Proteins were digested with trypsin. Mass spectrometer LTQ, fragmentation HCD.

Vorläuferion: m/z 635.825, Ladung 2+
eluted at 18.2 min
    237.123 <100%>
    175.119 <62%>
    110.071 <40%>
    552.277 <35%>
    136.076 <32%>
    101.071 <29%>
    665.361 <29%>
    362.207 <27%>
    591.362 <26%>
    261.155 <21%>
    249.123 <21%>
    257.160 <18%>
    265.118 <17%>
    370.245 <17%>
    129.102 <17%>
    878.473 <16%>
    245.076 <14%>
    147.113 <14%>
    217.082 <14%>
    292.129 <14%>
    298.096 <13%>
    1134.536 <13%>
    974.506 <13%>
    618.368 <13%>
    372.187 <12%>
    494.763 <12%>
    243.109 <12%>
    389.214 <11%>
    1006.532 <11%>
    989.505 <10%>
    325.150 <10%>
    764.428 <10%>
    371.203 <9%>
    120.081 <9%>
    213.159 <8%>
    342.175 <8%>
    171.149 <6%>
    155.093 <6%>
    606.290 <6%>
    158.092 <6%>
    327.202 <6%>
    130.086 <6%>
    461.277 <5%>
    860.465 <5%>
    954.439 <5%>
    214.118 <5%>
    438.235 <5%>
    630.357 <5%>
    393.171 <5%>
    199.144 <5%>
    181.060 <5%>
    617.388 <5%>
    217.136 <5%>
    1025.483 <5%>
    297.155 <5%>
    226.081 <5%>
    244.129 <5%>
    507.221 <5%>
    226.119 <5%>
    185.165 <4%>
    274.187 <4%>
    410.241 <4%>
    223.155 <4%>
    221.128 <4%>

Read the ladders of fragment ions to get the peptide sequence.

The precursor ion (m/z 635.825, charge 2+) has a neutral mass of 1269.635 Da.

y series, C-terminal residue first, counted from water plus a proton (19.018):
y1 147.113: +128.095 = K
y2 261.155: +114.042 = N
y3 389.214: +128.059 = Q
y4 552.277: +163.063 = Y
y5 665.361: +113.084 = L/I
y6 764.428: +99.067 = V
y7 878.473: +114.045 = N
y8 1006.532: +128.059 = Q
From the final y ion to the whole peptide (MH+): 264.11 = possibly T + Y (order not shown)

Starting from a proton (1.007), the b series reads from the N-terminus:
b2 265.118: +264.111 = possibly T + Y (order not shown)
b4 507.221: +242.103 = possibly N + Q (order not shown)
b5 606.290: +99.069 = V

Partial sequence: [264.111 Da]QNVLYQNK. L stands for leucine or isoleucine, which have the same mass.

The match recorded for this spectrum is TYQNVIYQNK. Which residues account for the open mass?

- TY: calculated 264.111, observed 264.111
Peptide mass: 1269.635 Da (calculated).

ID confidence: confident
Fragment assignments: 147.113 [y1] | 261.155 [y2] | 389.214 [y3] | 552.277 [y4] | 665.361 [y5] | 764.428 [y6] | 878.473 [y7] | 1006.532 [y8] | 265.118 [b2] | 507.221 [b4] | 606.290 [b5] | 129.102 [y1-H2O] | 130.086 [y1-NH3] | 244.129 [y2-NH3] | 371.203 [y3-H2O] | 372.187 [y3-NH3] | 989.505 [y8-NH3] | 237.123 [a2] | 327.202 [int NVI] | 342.175 [int QNV] | 101.071 [imm(Q)] | 136.076 [imm(Y)]
Probably mixed in: HC(cam)NMVLENVR, charge 2, m/z 636.30; its peaks: 175.119 [y1] | 274.187 [y2] | 298.096 [b2] | 630.357 [y5] | 860.465 [y7] | 974.506 [y8] | 1134.536 [y9]